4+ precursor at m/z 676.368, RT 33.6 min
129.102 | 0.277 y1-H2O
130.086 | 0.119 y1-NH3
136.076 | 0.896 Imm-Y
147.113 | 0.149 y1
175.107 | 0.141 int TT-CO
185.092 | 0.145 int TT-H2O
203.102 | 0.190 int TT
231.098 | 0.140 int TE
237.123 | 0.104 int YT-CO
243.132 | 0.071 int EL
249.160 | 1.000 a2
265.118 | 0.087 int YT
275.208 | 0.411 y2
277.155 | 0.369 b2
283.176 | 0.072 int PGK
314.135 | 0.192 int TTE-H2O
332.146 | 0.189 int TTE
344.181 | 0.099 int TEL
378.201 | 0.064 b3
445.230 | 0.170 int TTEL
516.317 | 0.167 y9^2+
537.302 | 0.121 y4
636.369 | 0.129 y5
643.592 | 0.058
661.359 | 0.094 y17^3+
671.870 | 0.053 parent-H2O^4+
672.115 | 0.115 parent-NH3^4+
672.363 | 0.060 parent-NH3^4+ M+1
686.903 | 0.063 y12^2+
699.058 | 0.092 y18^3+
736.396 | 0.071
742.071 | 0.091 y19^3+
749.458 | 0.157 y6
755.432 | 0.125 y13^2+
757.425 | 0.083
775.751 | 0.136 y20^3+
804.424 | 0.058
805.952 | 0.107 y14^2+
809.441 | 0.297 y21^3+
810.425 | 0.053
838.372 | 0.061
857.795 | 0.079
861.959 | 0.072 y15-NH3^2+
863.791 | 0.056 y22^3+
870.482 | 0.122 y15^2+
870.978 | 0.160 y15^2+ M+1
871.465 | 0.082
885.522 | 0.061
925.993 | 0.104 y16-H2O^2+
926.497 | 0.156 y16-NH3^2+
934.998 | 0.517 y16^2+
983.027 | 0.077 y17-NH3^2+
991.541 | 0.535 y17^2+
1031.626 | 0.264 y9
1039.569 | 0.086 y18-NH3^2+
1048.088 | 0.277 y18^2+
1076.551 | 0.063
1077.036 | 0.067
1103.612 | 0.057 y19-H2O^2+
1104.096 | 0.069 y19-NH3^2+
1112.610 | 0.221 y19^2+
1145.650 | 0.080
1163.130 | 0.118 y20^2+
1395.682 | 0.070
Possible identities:
1. IYTTELIEETHNLNPGKLVFDKK (prob. 99%)
PTMs: none
Matched intensity: 92%
Bond coverage: 17 of 22
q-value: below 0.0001
Organism: Cellulophaga lytica
Observed mass: 2701.443 Da

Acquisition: Species listed for the study: Cellulophaga lytica and Pseudosulfitobacter pseudonitzschiae. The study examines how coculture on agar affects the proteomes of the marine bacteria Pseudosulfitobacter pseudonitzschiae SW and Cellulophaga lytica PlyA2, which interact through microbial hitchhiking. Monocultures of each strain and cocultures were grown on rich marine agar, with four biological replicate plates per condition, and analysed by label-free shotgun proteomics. Sample details: material: cells from agar colonies; medium: RMAR agar (1.2% agar). Enzyme used for proteolysis: trypsin. Acquisition: HCD on Orbitrap Exploris 480.